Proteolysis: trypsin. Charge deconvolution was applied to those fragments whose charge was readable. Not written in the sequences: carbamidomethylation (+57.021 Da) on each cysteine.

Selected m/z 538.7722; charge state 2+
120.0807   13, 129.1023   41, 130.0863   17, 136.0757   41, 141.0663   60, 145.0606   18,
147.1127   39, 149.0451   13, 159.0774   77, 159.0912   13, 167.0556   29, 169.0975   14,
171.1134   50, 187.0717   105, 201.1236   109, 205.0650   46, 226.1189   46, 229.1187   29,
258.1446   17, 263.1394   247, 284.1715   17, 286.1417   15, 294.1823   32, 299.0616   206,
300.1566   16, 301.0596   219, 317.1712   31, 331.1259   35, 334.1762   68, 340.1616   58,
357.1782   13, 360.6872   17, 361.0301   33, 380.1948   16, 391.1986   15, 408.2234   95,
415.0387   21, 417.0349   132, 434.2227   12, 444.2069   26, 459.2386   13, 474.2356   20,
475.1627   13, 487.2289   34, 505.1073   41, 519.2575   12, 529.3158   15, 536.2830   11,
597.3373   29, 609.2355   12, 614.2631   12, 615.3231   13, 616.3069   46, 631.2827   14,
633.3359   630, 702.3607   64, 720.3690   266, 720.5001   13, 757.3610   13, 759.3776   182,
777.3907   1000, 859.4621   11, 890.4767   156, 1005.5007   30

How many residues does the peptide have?
10 residues.

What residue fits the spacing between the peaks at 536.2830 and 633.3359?
Gap: 97.0529 | Match: proline (P) | Residue mass: 97.0528

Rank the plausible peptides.
ADIGSPQNFK
Posterior probability: 99%

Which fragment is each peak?
777.3907 (y(7)) | 633.3359 (y(5)) | 720.3690 (y(6)) | 759.3776 (y(7)-H2O) | 890.4767 (y(8)) | 201.1236 (int DI-CO) | 187.0717 (b(2)) | 408.2234 (y(3)) | 159.0774 (a(2)) | 702.3607 (y(6)-H2O) | 340.1616 (int PQN) | 171.1134 (int IG) | 226.1189 (int PQ) | 616.3069 (y(5)-NH3) | 129.1023 (y(1)-H2O) | 147.1127 (y(1)) | 487.2289 (int PQNF) | 294.1823 (y(2)) | 317.1712 (y(5) 2+) | 1005.5007 (y(9)) | 229.1187 (int DI) | 444.2069 (b(5)) | 145.0606 (int GS) | 360.6872 (y(6) 2+) | 258.1446 (int IGS) | 130.0863 (y(1)-NH3) | 300.1566 (b(3)) | 380.1948 (y(7)-H2O 2+) | 391.1986 (y(3)-NH3) | 286.1417 (int DIG) | 120.0807 (imm. F) | 357.1782 (b(4)) | 519.2575 (y(4)-NH3) | 536.2830 (y(4))

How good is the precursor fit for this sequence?
We calculate m/z 538.7722, so the error is 0.0 ppm.

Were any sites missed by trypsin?
No missed cleavages.